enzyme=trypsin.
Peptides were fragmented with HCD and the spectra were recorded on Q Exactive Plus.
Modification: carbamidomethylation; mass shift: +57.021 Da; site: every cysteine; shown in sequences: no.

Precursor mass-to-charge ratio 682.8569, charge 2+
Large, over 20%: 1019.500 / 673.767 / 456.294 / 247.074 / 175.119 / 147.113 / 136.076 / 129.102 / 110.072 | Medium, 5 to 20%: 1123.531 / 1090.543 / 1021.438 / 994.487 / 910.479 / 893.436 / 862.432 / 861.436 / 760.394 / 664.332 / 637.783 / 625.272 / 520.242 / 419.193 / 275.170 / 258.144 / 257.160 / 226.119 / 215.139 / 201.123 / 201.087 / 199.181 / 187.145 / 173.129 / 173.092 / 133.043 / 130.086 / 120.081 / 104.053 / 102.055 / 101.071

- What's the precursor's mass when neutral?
  Mass (neutral) 1363.699 Da, computed as (m/z − 1.00728) × 2.

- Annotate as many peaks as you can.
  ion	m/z
y1	147.113
y2	275.170
y8	893.436
y9	994.487
y10	1123.531
b8	862.432
b10	1090.543
y1-H2O	129.102
y1-NH3	130.086
y2-H2O	257.160
y2-NH3	258.144
Q immonium	101.071
E immonium	102.055
F immonium	120.081

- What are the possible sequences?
  KLETGAFDEVQK
Certainty: confident, 99%

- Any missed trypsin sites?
  Yes, 1: after K1.

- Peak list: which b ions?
  b8 and b10.

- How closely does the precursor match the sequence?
  The error is +0.7 ppm relative to the theoretical m/z of 682.8564.